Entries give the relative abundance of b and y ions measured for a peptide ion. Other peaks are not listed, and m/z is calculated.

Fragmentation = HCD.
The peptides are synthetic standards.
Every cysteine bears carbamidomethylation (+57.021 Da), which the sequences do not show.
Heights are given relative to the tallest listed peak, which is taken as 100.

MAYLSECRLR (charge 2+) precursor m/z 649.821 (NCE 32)
175.119 : 100 <y1>, 203.085 : 97 <b2>, 288.203 : 18 <y2>, 366.148 : 100 <b3>, 367.192 : 5 <y5 2+>, 410.708 : 7 <y6 2+>, 444.304 : 5 <y3>, 467.250 : 5 <y7 2+>
479.232 : 4 <b4>, 548.782 : 17 <y8 2+>, 584.301 : 5 <y9 2+>, 604.335 : 21 <y4>, 733.377 : 5 <y5>, 820.409 : 16 <y6>, 933.493 : 7 <y7>, 1011.439 : 10 <b8>
1096.557 : 4 <y8>

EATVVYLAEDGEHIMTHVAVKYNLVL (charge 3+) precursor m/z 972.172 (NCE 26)
302.135 : 21 <b3>, 401.203 : 25 <b4>, 500.271 : 47 <b5>, 663.335 : 17 <b6>, 912.495 : 19 <y16 2+>, 970.009 : 21 <y17 2+>, 1034.530 : 32 <y18 2+>, 1070.049 : 65 <y19 2+>
1126.591 : 43 <y20 2+>, 1208.122 : 100 <y21 2+>, 1257.657 : 70 <y22 2+>, 1307.191 : 29 <y23 2+>

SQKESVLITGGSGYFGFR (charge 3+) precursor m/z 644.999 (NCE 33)
175.119 : 14 <y1>, 216.098 : 16 <b2>, 322.187 : 3 <y2>, 344.193 : 2 <b3>, 379.209 : 17 <y3>, 386.714 : 5 <b7 2+>, 473.235 : 5 <b4>, 493.779 : 3 <b9 2+>
526.277 : 30 <y4>, 560.267 : 4 <b5>, 659.336 : 27 <b6>, 689.341 : 18 <y5>, 746.362 : 40 <y6>, 772.420 : 56 <b7>, 833.394 : 27 <y7>, 885.504 : 11 <b8>
890.416 : 49 <y8>, 947.437 : 100 <y9>, 1048.485 : 81 <y10>, 1161.569 : 10 <y11>

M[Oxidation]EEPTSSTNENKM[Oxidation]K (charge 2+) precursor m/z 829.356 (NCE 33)
147.113 : 2 <y1>, 277.085 : 77 <b2>, 294.148 : 9 <y2>, 406.128 : 100 <b3>, 422.243 : 7 <y3>, 536.286 : 10 <y4>, 626.796 : 43 <y11 2+>, 665.329 : 5 <y5>
691.317 : 6 <y12 2+>, 779.372 : 6 <y6>, 880.419 : 5 <y7>, 967.451 : 10 <y8>, 1054.483 : 12 <y9>, 1252.584 : 73 <y11>, 1381.626 : 5 <y12>

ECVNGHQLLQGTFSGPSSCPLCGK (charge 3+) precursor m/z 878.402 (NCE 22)
204.134 : 21 <y2>, 364.165 : 19 <y3>, 503.228 : 82 <y9 2+>, 531.739 : 38 <y10 2+>, 574.302 : 60 <y5>, 648.789 : 24 <y12 2+>, 669.317 : 51 <b12 2+>, 734.332 : 66 <y6>
786.367 : 78 <b14 2+>, 1005.449 : 100 <y9>, 1051.499 : 16 <b9>, 1062.471 : 85 <y10>, 1149.503 : 75 <y11>, 1179.557 : 44 <b10>, 1296.571 : 18 <y12>, 1337.627 : 22 <b12>
1454.640 : 15 <y14>

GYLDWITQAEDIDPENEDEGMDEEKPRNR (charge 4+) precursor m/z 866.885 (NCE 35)
175.119 : 24 <y1>, 221.092 : 20 <b2>, 289.162 : 9 <y2>, 334.176 : 7 <b3>, 335.709 : 7 <y5 2+>, 400.230 : 4 <y6 2+>, 449.203 : 8 <b4>, 464.752 : 23 <y7 2+>
542.316 : 9 <y4>, 587.785 : 3 <y9 2+>, 616.296 : 22 <y10 2+>, 635.282 : 11 <b5>, 648.950 : 5 <y16 3+>, 670.411 : 10 <y5>, 680.817 : 45 <y11 2+>, 738.331 : 22 <y12 2+>
748.366 : 8 <b6>, 799.453 : 6 <y6>, 802.852 : 9 <y13 2+>, 859.874 : 27 <y14 2+>, 924.395 : 13 <y15 2+>, 928.496 : 14 <y7>, 972.921 : 100 <y16 2+>, 1030.435 : 7 <y17 2+>
1086.977 : 3 <y18 2+>, 1144.490 : 3 <y19 2+>, 1231.585 : 3 <y10>, 1244.530 : 3 <y21 2+>

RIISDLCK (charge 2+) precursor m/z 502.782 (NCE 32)
147.113 : 20 <y1>, 270.192 : 2 <b2>, 293.171 : 1 <b5 2+>, 307.143 : 30 <y2>, 349.713 : 1 <b6 2+>, 383.277 : 5 <b3>, 420.228 : 18 <y3>, 470.309 : 2 <b4>
535.254 : 1 <y4>, 585.336 : 100 <b5>, 622.286 : 3 <y5>, 698.420 : 47 <b6>, 735.371 : 3 <y6>, 848.455 : 2 <y7>, 858.450 : 20 <b7>

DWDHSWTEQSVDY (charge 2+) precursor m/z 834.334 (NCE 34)
182.081 : 85 <y1>, 297.108 : 100 <y2>, 396.177 : 6 <y3>, 529.204 : 8 <b8 2+>, 554.199 : 36 <b4>, 641.231 : 78 <b5>, 827.311 : 37 <b6>, 928.358 : 35 <b7>
1057.401 : 51 <b8>, 1185.460 : 20 <b9>, 1272.492 : 10 <b10>

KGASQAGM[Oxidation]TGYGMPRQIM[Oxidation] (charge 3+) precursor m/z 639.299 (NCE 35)
166.053 : 92 <y1>, 279.137 : 12 <y2>, 300.659 : 13 <b7 2+>, 330.679 : 17 <y5 2+>, 472.251 : 7 <b5>, 543.289 : 14 <b6>, 563.297 : 5 <y4>, 600.310 : 39 <b7>
660.350 : 100 <y5>, 747.345 : 13 <b8>, 791.390 : 14 <y6>, 848.393 : 61 <b9>, 848.412 : 61 <y7>, 905.415 : 26 <b10>, 1011.475 : 16 <y8>, 1068.478 : 6 <b11>
1068.496 : 6 <y9>, 1125.499 : 7 <b12>

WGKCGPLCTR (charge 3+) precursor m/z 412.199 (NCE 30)
175.119 : 23 <y1>, 218.602 : 3 <y3 2+>, 244.108 : 7 <b2>, 276.167 : 21 <y2>, 323.671 : 24 <y5 2+>, 343.658 : 2 <b6 2+>, 352.181 : 2 <y6 2+>, 372.203 : 2 <b3>
400.200 : 5 <b7 2+>, 432.197 : 18 <y7 2+>, 436.197 : 100 <y3>, 496.244 : 11 <y8 2+>, 524.755 : 48 <y9 2+>, 549.281 : 46 <y4>, 646.334 : 43 <y5>, 703.356 : 67 <y6>
863.386 : 84 <y7>

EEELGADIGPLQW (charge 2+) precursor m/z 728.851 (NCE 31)
205.097 : 97 <y1>, 259.092 : 62 <b2>, 333.156 : 95 <y2>, 388.135 : 52 <b3>, 446.240 : 22 <y3>, 543.293 : 60 <y4>, 558.241 : 30 <b5>, 600.314 : 100 <y5>
629.278 : 36 <b6>, 713.398 : 20 <y6>, 744.305 : 62 <b7>, 857.389 : 35 <b8>, 914.410 : 75 <b9>

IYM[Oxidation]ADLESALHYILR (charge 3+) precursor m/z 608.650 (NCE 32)
175.119 : 19 <y1>, 277.155 : 31 <b2>, 288.203 : 14 <y2>, 351.208 : 22 <y5 2+>, 401.287 : 18 <y3>, 407.750 : 5 <y6 2+>, 424.190 : 16 <b3>, 443.269 : 5 <y7 2+>
486.785 : 23 <y8 2+>, 551.306 : 17 <y9 2+>, 564.350 : 49 <y4>, 607.848 : 36 <y10 2+>, 610.254 : 4 <b5>, 630.800 : 1 <b11 2+>, 665.362 : 36 <y11 2+>, 700.880 : 91 <y12 2+>
701.409 : 100 <y5>, 723.338 : 1 <b6>, 774.398 : 54 <y13 2+>, 814.493 : 28 <y6>, 855.930 : 21 <y14 2+>, 885.531 : 19 <y7>, 972.562 : 50 <y8>, 1010.450 : 1 <b9>
1101.605 : 32 <y9>, 1214.689 : 11 <y10>, 1260.593 : 1 <b11>, 1329.716 : 10 <y11>, 1400.753 : 8 <y12>

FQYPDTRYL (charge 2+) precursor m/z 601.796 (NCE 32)
132.102 : 1 <y1>, 276.134 : 81 <b2>, 295.165 : 2 <y2>, 382.701 : 17 <y6 2+>, 439.198 : 4 <b3>, 451.266 : 2 <y3>, 464.232 : 5 <y7 2+>, 552.314 : 80 <y4>
667.341 : 12 <y5>, 764.394 : 100 <y6>, 908.426 : 1 <b7>, 927.457 : 75 <y7>, 1055.516 : 2 <y8>

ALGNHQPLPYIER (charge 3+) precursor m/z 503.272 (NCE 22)
175.119 : 1 <y1>, 185.128 : 5 <b2>, 242.150 : 1 <b3>, 304.162 : 1 <y2>, 311.159 : 3 <b6 2+>, 339.184 : 22 <y5 2+>, 359.685 : 14 <b7 2+>, 416.227 : 19 <b8 2+>
417.246 : 3 <y3>, 444.253 : 1 <y7 2+>, 464.754 : 1 <b9 2+>, 493.252 : 1 <b5>, 546.285 : 1 <b10 2+>, 576.812 : 1 <y9 2+>, 580.309 : 5 <y4>, 621.310 : 8 <b6>
633.833 : 1 <y10 2+>, 662.344 : 23 <y11 2+>, 677.362 : 100 <y5>, 718.363 : 6 <b7>, 718.886 : 2 <y12 2+>, 790.446 : 1 <y6>, 831.447 : 9 <b8>, 887.499 : 3 <y7>
1015.557 : 1 <y8>